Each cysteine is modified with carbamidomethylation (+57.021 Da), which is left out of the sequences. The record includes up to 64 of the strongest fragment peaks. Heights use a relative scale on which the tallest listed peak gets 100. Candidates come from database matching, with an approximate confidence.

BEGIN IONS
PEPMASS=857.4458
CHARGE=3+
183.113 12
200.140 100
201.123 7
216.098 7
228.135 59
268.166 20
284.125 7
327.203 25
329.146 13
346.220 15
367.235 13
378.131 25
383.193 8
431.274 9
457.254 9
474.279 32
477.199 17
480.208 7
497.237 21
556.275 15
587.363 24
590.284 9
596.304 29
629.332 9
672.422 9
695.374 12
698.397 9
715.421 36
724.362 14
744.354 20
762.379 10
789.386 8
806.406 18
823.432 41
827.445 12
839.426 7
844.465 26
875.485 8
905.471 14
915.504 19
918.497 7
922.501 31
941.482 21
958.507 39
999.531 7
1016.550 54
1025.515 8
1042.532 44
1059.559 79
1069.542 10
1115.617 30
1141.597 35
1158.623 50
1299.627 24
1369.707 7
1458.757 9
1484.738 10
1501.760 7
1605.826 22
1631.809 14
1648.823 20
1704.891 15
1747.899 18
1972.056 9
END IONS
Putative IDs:
* NIVNDPAVVFDDIVTNEQIQK(carb)R | 0.90
Mods: carbamylation on K21
Monoisotopic mass: 2569.3136 Da
Error: +0.8 ppm
Share of listed intensity explained: 75%
Bonds covered: 16 of 21
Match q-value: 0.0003
Order not shown by the fragments: N1-I2, N4-D5, P6-A7, K21-R22
Identified fragments: 183.113 int. VT-H2O; 200.140 a2; 201.123 int. VT; 216.098 int. TN; 228.135 b2; 268.166 int. PAV; 284.125 int. DPA; 327.203 b3; 329.146 int. VND; 346.220 y2; 367.235 int. PAVV; 378.131 int. FDD; 383.193 int. DPAV; 457.254 y3-NH3; 474.279 y3; 477.199 int. VFDD; 556.275 b5; 587.363 y4; 629.332 int. PAVVFD; 698.397 y5-NH3; 715.421 y5; 724.362 b7; 806.406 b8-NH3; 823.432 b8; 827.445 y6-NH3; 844.465 y6; 905.471 b9-NH3; 922.501 b9; 941.482 y7-NH3; 958.507 y7; 1042.532 y8-NH3; 1059.559 y8; 1141.597 y9-NH3; 1158.623 y9; 1299.627 b12; 1369.707 y11-NH3; 1484.738 y12-NH3; 1501.760 y12; 1631.809 y13-NH3; 1648.823 y13; 1747.899 y14

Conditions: This sample is of Enterobacter cloacae origin. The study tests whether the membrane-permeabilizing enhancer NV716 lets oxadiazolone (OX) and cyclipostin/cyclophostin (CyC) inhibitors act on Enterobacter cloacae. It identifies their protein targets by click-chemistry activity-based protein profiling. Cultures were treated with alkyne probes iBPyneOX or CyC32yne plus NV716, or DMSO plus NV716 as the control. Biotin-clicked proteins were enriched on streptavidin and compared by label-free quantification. The sample: strain: ATCC 23355; material: cell lysate; extract: streptavidin enrichment of click-labelled proteins. Enzyme used for proteolysis: trypsin. The peptides were measured on Q Exactive Plus. Where isotope peaks gave a fragment's charge, it was converted to its singly charged m/z.